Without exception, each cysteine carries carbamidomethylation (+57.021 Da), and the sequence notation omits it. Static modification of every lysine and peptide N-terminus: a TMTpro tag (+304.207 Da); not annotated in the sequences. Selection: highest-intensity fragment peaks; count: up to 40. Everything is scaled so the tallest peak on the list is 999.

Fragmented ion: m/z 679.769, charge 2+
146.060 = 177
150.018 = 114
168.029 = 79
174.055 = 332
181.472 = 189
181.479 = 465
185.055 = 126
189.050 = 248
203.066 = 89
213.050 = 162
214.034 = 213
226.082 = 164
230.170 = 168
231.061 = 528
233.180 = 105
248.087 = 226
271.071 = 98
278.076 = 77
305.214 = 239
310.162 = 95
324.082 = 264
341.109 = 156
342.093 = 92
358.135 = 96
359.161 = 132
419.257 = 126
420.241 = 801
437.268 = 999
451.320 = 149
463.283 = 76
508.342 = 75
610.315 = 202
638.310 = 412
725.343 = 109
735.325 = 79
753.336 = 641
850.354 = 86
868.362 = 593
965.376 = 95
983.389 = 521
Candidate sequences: {"DW(+31.99)DDDQND": "highly likely, 90%"}
Elemental formula: C48[13C]7H76N12[15N]2O26
Explained intensity: 48%
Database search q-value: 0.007
Ions assigned:
146.060 = 177 unknown
150.018 = 114 unknown
168.029 = 79 unknown
174.055 = 332 unknown
181.472 = 189 unknown
181.479 = 465 unknown
185.055 = 126 unknown
189.050 = 248 unknown
203.066 = 89 unknown
213.050 = 162 unknown
214.034 = 213 unknown
226.082 = 164 unknown
230.170 = 168 unknown
231.061 = 528 y2-NH3
233.180 = 105 unknown
248.087 = 226 y2
271.071 = 98 unknown
278.076 = 77 unknown
305.214 = 239 whole tag
310.162 = 95 unknown
324.082 = 264 unknown
341.109 = 156 unknown
342.093 = 92 unknown
358.135 = 96 y3-H2O
359.161 = 132 unknown
419.257 = 126 unknown
420.241 = 801 b1
437.268 = 999 unknown
451.320 = 149 unknown
463.283 = 76 unknown
508.342 = 75 unknown
610.315 = 202 a2
638.310 = 412 b2
725.343 = 109 a3
735.325 = 79 b3-H2O
753.336 = 641 b3
850.354 = 86 b4-H2O
868.362 = 593 b4
965.376 = 95 b5-H2O
983.389 = 521 b5

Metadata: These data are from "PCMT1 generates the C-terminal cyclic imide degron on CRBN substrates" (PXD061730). The study's record names Homo sapiens and Mus musculus. Urea lysis, reduction and alkylation, methanol-chloroform precipitation, Lys-C/trypsin digestion, TMTpro 16-plex labelling, high-pH reverse-phase fractionation into 20 pooled fractions, LC-MS/MS on an Orbitrap Eclipse. The digest was prepared with trypsin. The instrument in this experiment was Orbitrap Eclipse; ions were fragmented by HCD.